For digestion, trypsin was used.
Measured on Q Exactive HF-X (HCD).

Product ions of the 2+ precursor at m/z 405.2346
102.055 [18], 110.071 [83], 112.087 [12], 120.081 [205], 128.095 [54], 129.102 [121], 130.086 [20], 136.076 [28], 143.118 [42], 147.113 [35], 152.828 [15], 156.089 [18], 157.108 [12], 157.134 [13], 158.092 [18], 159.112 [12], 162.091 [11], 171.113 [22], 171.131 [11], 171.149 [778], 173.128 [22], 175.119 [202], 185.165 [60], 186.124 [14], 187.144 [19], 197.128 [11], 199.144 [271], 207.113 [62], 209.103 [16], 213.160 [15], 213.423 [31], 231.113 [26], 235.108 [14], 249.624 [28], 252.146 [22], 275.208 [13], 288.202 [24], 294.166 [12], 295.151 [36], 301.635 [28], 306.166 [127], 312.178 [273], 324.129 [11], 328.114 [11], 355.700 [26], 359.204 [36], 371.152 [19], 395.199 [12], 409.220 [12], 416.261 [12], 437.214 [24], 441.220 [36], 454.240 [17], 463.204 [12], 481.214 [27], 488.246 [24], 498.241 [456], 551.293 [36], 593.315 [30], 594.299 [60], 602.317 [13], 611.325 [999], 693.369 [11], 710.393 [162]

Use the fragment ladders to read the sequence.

From precursor m/z 405.2346 and charge 2+, the neutral mass comes to 808.455 Da.

Here is the y series, read from the C-terminus and starting from water plus a proton (19.018):
y1 175.119: +156.101 = R
y2 312.178: +137.059 = H
y3 441.220: +129.042 = E
y4 498.241: +57.021 = G
y5 611.325: +113.084 = L/I
y6 710.393: +99.068 = V
What remains between the final y ion and the whole peptide (MH+)? 99.07 = V

The matching peptide is VVLGEHR; 808.456 Da is its calculated mass. The steps do not tell L from I, so the letters chosen there are not shown by the ladders.

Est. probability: 99%
What each peak is: y1 175.119, y2 312.178, y3 441.220, y4 498.241, y4 2+ 249.624, y5 611.325, y5 2+ 306.166, y6 710.393, y6 2+ 355.700, b2 199.144, y1-H2O 157.108, y1-NH3 158.092, y2-H2O 294.166, y2-NH3 295.151, y4-NH3 481.214, y5-H2O 593.315, y5-NH3 594.299, y6-NH3 693.369, a2 171.149, internal LG-CO 143.118, internal LG 171.113, internal VL-CO 185.165, internal VL 213.160, internal GEH 324.129, internal LGEH 437.214, E immonium 102.055, H immonium 110.071, R-NH3 immonium 112.087